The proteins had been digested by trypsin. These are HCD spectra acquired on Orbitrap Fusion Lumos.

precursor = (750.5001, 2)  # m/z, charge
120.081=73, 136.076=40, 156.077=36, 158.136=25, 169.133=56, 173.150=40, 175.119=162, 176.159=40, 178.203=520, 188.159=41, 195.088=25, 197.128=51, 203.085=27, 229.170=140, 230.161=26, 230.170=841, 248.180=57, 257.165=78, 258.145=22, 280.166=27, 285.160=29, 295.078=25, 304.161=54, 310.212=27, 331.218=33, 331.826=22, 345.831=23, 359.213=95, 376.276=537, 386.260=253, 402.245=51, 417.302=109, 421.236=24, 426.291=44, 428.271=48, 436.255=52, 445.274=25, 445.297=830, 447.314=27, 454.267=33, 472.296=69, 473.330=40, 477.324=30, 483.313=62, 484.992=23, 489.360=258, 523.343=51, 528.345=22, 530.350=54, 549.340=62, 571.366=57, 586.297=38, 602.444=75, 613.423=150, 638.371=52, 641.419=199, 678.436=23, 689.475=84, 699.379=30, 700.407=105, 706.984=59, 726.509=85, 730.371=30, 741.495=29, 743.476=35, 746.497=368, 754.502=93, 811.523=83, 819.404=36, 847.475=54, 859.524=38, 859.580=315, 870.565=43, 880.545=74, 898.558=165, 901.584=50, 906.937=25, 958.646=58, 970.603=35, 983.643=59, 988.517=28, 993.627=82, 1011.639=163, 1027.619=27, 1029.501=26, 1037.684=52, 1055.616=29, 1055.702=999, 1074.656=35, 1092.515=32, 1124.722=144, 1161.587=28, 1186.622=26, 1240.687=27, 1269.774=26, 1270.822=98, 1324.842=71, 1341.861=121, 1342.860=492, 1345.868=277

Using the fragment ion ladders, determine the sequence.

The precursor m/z of 750.5001 at charge 2+ translates to a neutral mass of 1498.986 Da.

y ions, from the C-terminus, starting at water plus a proton (19.018):
y1 376.276: +357.258 = K(+229.16)
y2 489.360: +113.084 = L/I
y3 602.444: +113.084 = L/I
y4 689.475: +87.031 = S
y5 746.497: +57.022 = G
y6 859.580: +113.083 = L/I
y7 958.646: +99.066 = V
y8 1055.702: +97.056 = P
Between the last y ion and the whole peptide (MH+): 444.29 = tentatively K(+229.16) + S, order unknown

b ions: N-terminus first, starting mass one proton (1.007):
b2 445.297: +444.290 = tentatively K(+229.16) + S, order unknown
b4 641.419: +196.122 = tentatively P + V, order unknown
b5 754.502: +113.083 = L/I
b6 811.523: +57.021 = G
b7 898.558: +87.035 = S
b8 1011.639: +113.081 = L/I
b9 1124.722: +113.083 = L/I
The whole peptide (MH+ - H2O) lies 357.26 above the last b ion, matching K(+229.16)

From these steps alone: [444.290]PVLGSLLK[TMT6plex]. Any L could be I.

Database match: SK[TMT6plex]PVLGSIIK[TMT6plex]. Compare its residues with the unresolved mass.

- SK[TMT6plex]: calculated 444.290, observed 444.290
The peptide's calculated mass is 1498.985 Da.

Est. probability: 99%
Ion assignments:
- y1 +K[TMT6plex], 376.276
- y2 +I, 489.360
- y3 +I, 602.444
- y4 +S, 689.475
- y5 +G, 746.497
- y6 +L, 859.580
- y7 +V, 958.646
- y8 +P, 1055.702
- y9(2+) +K[TMT6plex], 706.984
- b2 +SK[TMT6plex], 445.297
- b4 +PV, 641.419
- b5 +L, 754.502
- b6 +G, 811.523
- b7 +S, 898.558
- b8 +I, 1011.639
- b9 +I, 1124.722
- y8-18, 1037.684
- b2-17, 428.271
- b7-18, 880.545
- b8-18, 993.627
- a2, 417.302
- a4, 613.423
- a5, 726.509
- a7, 870.565
- a8, 983.643
- precursor-18(2+), 741.495
- PV-28 internal, 169.133
- PV internal, 197.128
- LGS internal, 258.145
- PVL internal, 310.212
- PVLGS internal, 454.267
- whole tag, 230.170